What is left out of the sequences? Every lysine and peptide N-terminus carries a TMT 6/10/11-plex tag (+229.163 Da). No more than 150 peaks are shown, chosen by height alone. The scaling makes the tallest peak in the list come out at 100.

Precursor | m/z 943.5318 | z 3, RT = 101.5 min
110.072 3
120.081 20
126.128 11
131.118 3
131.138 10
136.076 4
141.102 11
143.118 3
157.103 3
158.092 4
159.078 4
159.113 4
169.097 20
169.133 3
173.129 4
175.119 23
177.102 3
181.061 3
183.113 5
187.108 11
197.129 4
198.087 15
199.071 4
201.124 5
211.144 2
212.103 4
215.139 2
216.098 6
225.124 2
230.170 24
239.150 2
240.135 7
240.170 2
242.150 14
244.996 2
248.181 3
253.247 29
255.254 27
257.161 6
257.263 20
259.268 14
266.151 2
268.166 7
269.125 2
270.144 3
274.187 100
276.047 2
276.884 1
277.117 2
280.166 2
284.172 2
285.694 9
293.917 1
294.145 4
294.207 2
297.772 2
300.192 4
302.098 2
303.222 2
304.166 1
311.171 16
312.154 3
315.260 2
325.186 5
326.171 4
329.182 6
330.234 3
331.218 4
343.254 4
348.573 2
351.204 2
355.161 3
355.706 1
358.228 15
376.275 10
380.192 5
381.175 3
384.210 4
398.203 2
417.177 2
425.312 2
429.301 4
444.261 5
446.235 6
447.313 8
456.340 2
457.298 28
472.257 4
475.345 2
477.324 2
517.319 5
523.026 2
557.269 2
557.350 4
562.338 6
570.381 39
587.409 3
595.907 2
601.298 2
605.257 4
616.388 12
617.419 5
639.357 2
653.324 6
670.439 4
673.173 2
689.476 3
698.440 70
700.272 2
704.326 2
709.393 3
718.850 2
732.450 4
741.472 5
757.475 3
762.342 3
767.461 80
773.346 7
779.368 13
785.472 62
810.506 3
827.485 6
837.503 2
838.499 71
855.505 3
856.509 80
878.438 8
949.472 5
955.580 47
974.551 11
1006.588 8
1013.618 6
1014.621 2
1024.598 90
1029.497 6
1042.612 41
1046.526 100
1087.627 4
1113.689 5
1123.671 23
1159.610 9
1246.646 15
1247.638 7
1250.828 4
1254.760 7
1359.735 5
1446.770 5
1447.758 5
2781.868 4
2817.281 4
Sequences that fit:
1) QVLQSAVSVLQSLSIPAVGFEGDVR: 99%
Modifications: only the fixed ones | Theoretical neutral mass: 2827.5646 Da | Backbone bonds with an ion: 20 of 24 | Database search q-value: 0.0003 | From protein: 2,4-dienoyl-CoA reductase [(3E)-enoyl-CoA-producing] (KIW84_044281, A0A9D5AV80) | Position in protein: 47-71 | Precursor neutral mass: 2827.574 Da
Interpreted peaks: immonium F 120.081, reporter 126.128, reporter 131.138, int. PA-CO 141.102, y1-NH3 158.092, int. SA 159.078, int. VS-CO 159.113, int. PA 169.097, int. SL-CO 173.129, y1 175.119, int. SL-H2O 183.113, int. VS 187.108, int. QS-H2O 198.087, int. SL 201.124, int. IP 211.144, int. QS 216.098, intact tag 230.170, int. LQ 242.150, y2-NH3 257.161, int. PAV 268.166, y2 274.187, int. FE 277.117, int. SVL 300.192, int. EGD 302.098, int. VGF 304.166, int. LQS-H2O 311.171, int. PAVG 325.186, int. LQS 329.182, a1 330.234, b1 358.228, a2 429.301, y4 446.235, b2 457.298, int. PAVGF 472.257, y5-H2O 557.269, b3 570.381, int. PAVGFE 601.298, b4 698.440, a5 757.475, y7-NH3 762.342, b5-H2O 767.461, y7 779.368, b5 785.472, b6-H2O 838.499, b6 856.509, y8 878.438, y9 949.472, b7 955.580, a8 1014.621, b8-H2O 1024.598, y10-NH3 1029.497, b8 1042.612, y10 1046.526, b9-H2O 1123.671, y11 1159.610, y12 1246.646, b10 1254.760, y13 1359.735, y14 1446.770

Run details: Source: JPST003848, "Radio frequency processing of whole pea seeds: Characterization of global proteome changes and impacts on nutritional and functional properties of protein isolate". Source organism: Lathyrus oleraceus subsp. oleraceus. Conditions of this sample: material: seed protein isolate. Cleavage enzyme: trypsin. Note that the instrument was Q Exactive.